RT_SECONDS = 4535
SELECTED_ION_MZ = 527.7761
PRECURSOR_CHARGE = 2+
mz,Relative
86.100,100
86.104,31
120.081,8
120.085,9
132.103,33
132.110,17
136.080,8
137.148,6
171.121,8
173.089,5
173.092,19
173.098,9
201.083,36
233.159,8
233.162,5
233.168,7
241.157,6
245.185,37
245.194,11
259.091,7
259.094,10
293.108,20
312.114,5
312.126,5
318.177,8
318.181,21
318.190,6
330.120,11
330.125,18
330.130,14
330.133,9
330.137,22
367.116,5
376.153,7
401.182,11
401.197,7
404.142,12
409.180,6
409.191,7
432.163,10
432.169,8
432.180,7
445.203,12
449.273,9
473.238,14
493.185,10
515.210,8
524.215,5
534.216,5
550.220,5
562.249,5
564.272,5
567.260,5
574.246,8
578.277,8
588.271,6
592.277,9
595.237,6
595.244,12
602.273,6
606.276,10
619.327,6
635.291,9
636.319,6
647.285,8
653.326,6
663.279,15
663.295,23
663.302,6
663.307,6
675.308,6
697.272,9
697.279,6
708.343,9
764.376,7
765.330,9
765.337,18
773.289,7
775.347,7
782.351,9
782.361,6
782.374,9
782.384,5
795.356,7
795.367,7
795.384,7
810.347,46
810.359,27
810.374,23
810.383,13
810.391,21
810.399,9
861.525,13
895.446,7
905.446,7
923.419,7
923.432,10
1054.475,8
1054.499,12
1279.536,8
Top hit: AEEYLGFIL
Confidence: 99%
Modifications: none | Molecular formula: C51H75N9O15 | Calculated mass: 1053.5383 Da | Precursor mass error: -0.6 ppm | Intensity explained: 26% | Taxon: Homo sapiens
Annotated peaks: {"245.19": "y2", "201.08": "b2", "132.10": "y1", "663.30": "b6", "810.37": "b7", "318.18": "internal LGF", "173.09": "a2", "330.13": "b3", "606.28": "b5", "493.19": "b4", "923.43": "b8", "449.27": "y4", "782.37": "a7", "635.29": "a6", "578.28": "a5", "120.08": "imm(F)", "905.45": "b8-18", "895.45": "a8", "588.27": "b5-18", "312.11": "b3-18"}

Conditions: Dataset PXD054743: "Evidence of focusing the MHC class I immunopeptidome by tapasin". The sample derives from Homo sapiens. No digest: the peptides were measured without adding a protease. The experiment used TripleTOF 5600 as its mass spectrometer.